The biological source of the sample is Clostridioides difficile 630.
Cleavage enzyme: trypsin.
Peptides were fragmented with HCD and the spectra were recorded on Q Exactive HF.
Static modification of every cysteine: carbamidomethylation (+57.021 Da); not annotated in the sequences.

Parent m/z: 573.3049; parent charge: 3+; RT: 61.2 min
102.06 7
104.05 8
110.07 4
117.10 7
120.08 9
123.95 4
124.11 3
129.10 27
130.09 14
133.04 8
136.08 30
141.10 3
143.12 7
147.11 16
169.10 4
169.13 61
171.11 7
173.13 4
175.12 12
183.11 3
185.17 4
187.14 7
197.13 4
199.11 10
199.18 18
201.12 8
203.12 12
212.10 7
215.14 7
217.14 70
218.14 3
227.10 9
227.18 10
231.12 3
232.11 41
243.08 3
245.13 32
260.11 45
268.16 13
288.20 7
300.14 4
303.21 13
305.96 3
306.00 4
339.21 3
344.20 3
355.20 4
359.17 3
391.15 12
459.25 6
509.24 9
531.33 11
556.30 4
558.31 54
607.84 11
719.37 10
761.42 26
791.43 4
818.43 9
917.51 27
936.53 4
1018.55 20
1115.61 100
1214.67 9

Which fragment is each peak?
175.12 (y1 +R) | 303.21 (y2 +K) | 531.33 (y4 +VE) | 761.42 (y6 +TE) | 917.51 (y8 +GV) | 459.25 (y8^2) | 1018.55 (y9 +T) | 1115.61 (y10 +P) | 558.31 (y10^2) | 1214.67 (y11 +V) | 607.84 (y11^2) | 245.13 (b2 +IM) | 344.20 (b3 +V) | 217.14 (a2) | 169.13 (internal-VP-CO) | 171.11 (internal-PT-CO) | 173.13 (internal-VT-CO) | 183.11 (internal-VT-H2O) | 197.13 (internal-VP) | 199.11 (internal-PT) | 201.12 (internal-VT) | 203.12 (internal-MV-CO) | 231.12 (internal-MV) | 232.11 (internal-VC-CO) | 260.11 (internal-VC) | 355.20 (internal-VPTG) | 359.17 (internal-VCV) | 391.15 (internal-MVC) | 102.06 (Imm-E) | 104.05 (Imm-M) | 133.04 (Imm-C(cam))

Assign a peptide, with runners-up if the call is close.
IMVCVPTGVTEVEKR
Estimated confidence: very high, 99%
Also possible: none

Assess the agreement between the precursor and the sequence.
m/z calculated: 573.3040. Resulting error: +1.5 ppm.

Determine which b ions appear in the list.
b2 and b3.

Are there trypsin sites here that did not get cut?
Uncut after K14; total 1.

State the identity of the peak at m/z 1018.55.
The annotation at m/z 1018.55 is y9, which stands for the last 9 residues (TGVTEVEKR), charge 1+.